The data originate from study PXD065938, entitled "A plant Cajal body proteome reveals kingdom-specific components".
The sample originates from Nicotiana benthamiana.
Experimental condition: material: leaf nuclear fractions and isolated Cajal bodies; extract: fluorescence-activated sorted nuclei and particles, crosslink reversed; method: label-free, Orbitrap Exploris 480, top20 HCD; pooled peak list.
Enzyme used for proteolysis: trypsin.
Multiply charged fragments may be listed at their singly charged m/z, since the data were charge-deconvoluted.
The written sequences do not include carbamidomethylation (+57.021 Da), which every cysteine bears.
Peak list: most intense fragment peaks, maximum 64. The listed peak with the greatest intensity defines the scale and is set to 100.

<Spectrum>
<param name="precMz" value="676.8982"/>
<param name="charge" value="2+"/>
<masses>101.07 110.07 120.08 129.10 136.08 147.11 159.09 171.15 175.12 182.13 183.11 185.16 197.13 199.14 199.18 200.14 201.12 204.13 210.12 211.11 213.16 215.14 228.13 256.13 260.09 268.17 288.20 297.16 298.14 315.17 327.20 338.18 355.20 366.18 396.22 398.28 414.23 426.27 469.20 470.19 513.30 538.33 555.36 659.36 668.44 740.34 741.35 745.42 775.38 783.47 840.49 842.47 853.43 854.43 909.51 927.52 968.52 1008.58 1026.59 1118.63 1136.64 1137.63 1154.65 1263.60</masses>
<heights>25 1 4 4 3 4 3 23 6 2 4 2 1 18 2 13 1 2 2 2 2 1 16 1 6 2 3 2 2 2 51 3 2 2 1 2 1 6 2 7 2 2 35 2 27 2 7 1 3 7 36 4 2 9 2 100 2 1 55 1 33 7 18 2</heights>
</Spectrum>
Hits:
* VVQVSGDIPAVLR: confident, 99%
Matched intensity: 85%
Bond coverage: 9 of 12
Measured neutral mass: 1351.782 Da
Annotated peaks:
m/z 927.52: y9
m/z 1026.59: y10
m/z 327.20: b3
m/z 840.49: y8
m/z 555.36: y5
m/z 1136.64: y11-18
m/z 668.44: y6
m/z 101.07: immonium Q
m/z 171.15: a2
m/z 1154.65: y11
m/z 199.14: b2
m/z 228.13: internal VQ
m/z 200.14: internal VQ-28
m/z 783.47: y7
m/z 1137.63: y11-17
m/z 260.09: internal SGD
m/z 175.12: y1
m/z 426.27: b4
m/z 288.20: y2
m/z 297.16: internal QVS-18
m/z 315.17: internal QVS
m/z 185.16: internal VL-28
m/z 909.51: y9-18
m/z 398.28: a4
m/z 268.17: internal PAV
m/z 213.16: internal VL
m/z 538.33: y5-17
m/z 513.30: b5
m/z 1008.58: y10-18
m/z 414.23: internal VQVS